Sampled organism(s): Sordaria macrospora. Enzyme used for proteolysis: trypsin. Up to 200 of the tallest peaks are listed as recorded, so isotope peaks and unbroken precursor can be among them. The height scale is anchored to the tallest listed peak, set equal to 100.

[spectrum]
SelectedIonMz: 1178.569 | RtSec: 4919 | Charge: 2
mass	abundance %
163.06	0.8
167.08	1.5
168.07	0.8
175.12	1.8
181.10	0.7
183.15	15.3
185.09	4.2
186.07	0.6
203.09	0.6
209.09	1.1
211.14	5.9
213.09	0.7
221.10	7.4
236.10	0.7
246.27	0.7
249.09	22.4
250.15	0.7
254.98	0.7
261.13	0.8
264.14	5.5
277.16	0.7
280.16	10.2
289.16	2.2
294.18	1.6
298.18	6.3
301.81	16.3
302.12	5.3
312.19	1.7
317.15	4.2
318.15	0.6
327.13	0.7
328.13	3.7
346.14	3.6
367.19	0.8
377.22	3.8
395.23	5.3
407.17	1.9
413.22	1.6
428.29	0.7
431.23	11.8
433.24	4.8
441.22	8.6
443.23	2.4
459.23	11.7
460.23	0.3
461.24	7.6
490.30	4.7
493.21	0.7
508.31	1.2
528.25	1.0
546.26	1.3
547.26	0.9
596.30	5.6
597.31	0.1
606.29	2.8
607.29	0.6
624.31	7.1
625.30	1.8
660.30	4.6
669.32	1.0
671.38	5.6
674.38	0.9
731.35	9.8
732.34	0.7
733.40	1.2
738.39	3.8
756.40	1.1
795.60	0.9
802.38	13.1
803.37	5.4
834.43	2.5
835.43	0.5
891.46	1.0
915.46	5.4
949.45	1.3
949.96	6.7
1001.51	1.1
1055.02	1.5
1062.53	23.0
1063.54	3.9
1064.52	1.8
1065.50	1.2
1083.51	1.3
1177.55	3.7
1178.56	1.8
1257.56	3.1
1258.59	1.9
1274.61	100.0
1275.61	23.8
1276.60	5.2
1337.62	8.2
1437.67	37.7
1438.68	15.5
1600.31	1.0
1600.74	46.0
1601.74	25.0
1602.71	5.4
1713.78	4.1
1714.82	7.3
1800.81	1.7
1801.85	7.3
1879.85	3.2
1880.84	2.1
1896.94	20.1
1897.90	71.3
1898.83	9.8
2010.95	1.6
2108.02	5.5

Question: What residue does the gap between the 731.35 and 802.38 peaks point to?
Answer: The gap equals 71.03 and corresponds to alanine (A), which has a residue mass of 71.04.

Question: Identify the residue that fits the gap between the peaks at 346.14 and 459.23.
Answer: Subtraction gives 113.09, which matches the residue mass of leucine or isoleucine (L/I) (113.08).

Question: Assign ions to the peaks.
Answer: y1 (175.12) | y2 (289.16) | y4 (546.26) | y5 (660.30) | y6 (731.35) | y7 (802.38) | y8 (915.46) | y9 (1062.53) | y11 (1274.61) | y12 (1437.67) | y13 (1600.74) | y16 (1897.90) | y16++ (949.45) | y18 (2108.02) | b2 (249.09) | b3 (346.14) | b4 (459.23) | b7 (756.40) | y4-H2O (528.25) | b2-CH4SO (185.09) | b3-H2O (328.13) | b4-CH4SO (395.23) | b4-H2O (441.22) | b7-H2O (738.39) | b9-H2O (1064.52) | b11-H2O (1276.60) | a2 (221.10) | a3 (318.15) | a4 (431.23) | precursor++ (1178.56) | internal PL-CO (183.15) | internal PL (211.14) | internal PD (213.09) | internal YP (261.13) | internal LPS-H2O (280.16) | internal TPL-H2O (294.18) | internal LPS (298.18) | internal TPL (312.19) | internal YY (327.13) | internal PSIY (461.24) | internal PLPSI (508.31) | internal PSIYY (624.31) | internal PLPSIY (671.38) | b4 iso1 (460.23) | y4 iso1 (547.26) | internal PSIYY iso1 (625.30) | y6 iso1 (732.34) | y9 iso1 (1063.54) | y11 iso1 (1275.61) | y12 iso1 (1438.68) | y13 iso1 (1601.74)

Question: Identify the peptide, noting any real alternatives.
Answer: M(ox)TPLPSIYYPDFIAANQENR
Estimated probability: 0.99

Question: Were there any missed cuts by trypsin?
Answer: No site was missed.

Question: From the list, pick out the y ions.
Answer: y1, y2, y4, y5, y6, y7, y8, y9, y11, y12, y13, y16 and y18.